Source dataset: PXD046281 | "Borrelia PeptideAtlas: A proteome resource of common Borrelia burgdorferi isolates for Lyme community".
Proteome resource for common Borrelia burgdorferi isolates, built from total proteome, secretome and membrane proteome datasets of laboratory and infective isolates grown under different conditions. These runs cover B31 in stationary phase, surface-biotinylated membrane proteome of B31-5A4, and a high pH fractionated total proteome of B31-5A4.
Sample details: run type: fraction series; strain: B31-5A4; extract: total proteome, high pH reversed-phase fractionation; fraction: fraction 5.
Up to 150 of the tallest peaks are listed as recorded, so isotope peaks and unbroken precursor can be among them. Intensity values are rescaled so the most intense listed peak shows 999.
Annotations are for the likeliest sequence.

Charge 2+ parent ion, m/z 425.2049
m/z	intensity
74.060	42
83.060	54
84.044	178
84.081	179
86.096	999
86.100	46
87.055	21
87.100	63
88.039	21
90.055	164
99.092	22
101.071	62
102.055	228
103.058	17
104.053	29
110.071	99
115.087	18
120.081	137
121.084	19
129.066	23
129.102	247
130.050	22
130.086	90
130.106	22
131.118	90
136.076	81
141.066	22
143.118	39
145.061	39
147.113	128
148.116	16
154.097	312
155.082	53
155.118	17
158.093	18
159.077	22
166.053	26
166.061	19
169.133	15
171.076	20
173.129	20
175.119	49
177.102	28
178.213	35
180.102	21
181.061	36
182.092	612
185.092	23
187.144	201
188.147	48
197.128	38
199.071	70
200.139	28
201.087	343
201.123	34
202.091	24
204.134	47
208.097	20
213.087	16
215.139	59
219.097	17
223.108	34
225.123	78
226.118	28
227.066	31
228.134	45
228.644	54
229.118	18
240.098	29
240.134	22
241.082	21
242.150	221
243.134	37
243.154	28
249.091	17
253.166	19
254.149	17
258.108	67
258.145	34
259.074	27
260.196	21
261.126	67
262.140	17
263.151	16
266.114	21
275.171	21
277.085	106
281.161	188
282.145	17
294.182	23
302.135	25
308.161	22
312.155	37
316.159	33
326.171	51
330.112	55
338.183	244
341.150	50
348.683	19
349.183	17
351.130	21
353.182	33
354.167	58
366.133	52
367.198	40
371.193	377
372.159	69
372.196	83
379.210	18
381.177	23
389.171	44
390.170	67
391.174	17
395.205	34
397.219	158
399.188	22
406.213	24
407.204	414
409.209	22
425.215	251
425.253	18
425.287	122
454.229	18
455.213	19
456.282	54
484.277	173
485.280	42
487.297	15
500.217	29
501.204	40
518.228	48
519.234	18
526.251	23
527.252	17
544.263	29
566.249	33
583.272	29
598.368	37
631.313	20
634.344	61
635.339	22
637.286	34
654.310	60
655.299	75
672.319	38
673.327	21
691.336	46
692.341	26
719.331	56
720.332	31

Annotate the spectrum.
84.04: imm E-H2O | 86.10: imm L/I | 87.10: imm L/I iso1 | 90.06: y1 | 101.07: imm Q | 102.06: imm E | 103.06: imm E iso1 | 104.05: imm M | 201.09: y2-H2O | 202.09: y2-H2O iso1 | 219.10: y2 | 225.12: b2-NH3 | 242.15: b2 | 243.15: b2 iso1 | 302.14: y3-CH4SO | 353.18: b3-H2O | 354.17: b3-NH3 | 366.13: y3 | 371.19: b3 | 372.16: internal EIM(ox)-H2O | 372.20: b3 iso1 | 390.17: internal EIM(ox) | 391.17: internal EIM(ox) iso1 | 456.28: a4 | 484.28: b4 | 485.28: b4 iso1 | 518.23: internal QEIM(ox) | 519.23: internal QEIM(ox) iso1 | 544.26: y5-CH4SO | 631.31: b5 | 672.32: y6-CH4SO | 673.33: y6-CH4SO iso1

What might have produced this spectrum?
* IQEIM(ox)EA 98%